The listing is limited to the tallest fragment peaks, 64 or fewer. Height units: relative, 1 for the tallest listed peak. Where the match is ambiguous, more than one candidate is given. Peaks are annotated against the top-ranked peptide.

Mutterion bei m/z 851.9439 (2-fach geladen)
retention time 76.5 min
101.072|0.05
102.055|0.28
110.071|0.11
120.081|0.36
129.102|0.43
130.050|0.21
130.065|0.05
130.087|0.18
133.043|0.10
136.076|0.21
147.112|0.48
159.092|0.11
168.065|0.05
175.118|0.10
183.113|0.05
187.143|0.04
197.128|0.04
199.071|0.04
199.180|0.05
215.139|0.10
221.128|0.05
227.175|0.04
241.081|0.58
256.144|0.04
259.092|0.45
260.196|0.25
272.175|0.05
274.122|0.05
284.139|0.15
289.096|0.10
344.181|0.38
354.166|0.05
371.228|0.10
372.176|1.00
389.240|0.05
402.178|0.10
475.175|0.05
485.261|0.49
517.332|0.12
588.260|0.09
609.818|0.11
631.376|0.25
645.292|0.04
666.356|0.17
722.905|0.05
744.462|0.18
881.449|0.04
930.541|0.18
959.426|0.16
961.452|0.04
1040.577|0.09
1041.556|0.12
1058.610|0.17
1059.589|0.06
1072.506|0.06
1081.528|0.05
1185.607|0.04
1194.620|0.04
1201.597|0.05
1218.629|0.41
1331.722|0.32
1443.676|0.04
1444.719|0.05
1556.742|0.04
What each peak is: 101.072 (imm. Q), 102.055 (a1), 129.102 (y1-18), 130.050 (b1), 130.087 (y1-17), 133.043 (imm. C(cam)), 147.112 (y1), 159.092 (imm. W), 199.180 (internal-IL-28), 227.175 (internal-IL), 241.081 (b2-18), 259.092 (b2), 260.196 (y2), 274.122 (internal-LC[Carbamidomethyl]), 289.096 (internal-C[Carbamidomethyl]Q), 344.181 (a3), 354.166 (b3-18), 371.228 (y3-18), 372.176 (b3), 389.240 (y3), 402.178 (internal-LC[Carbamidomethyl]Q), 475.175 (internal-C[Carbamidomethyl]QW), 485.261 (b4), 517.332 (y4), 588.260 (internal-LC[Carbamidomethyl]QW), 609.818 (y9(2+)), 631.376 (y5), 645.292 (b5), 666.356 (y10(2+)), 722.905 (y11(2+)), 744.462 (y6), 930.541 (y7), 959.426 (b7), 1040.577 (y8-18), 1058.610 (y8), 1072.506 (b8), 1201.597 (y9-17), 1218.629 (y9), 1331.722 (y10), 1443.676 (b11)
Shortlist:
1. [Acetyl]-SEILC[Carbamidomethyl]QWLNKELK (firm, 99%)
Mods: acetylation on the N-terminus and carbamidomethylation on C5; Error: -1.6 ppm; Bond coverage: 12 of 12; Protein match: Sperm flagellar protein 2 (SPEF2, Q9C093); Residues: 2-14; Species: Homo sapiens; Order not shown by the fragments: none

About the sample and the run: Sample species: Homo sapiens. Recorded for this sample: material: ejaculated spermatozoa. Cleavage enzyme: trypsin. Note that fragmentation was by HCD.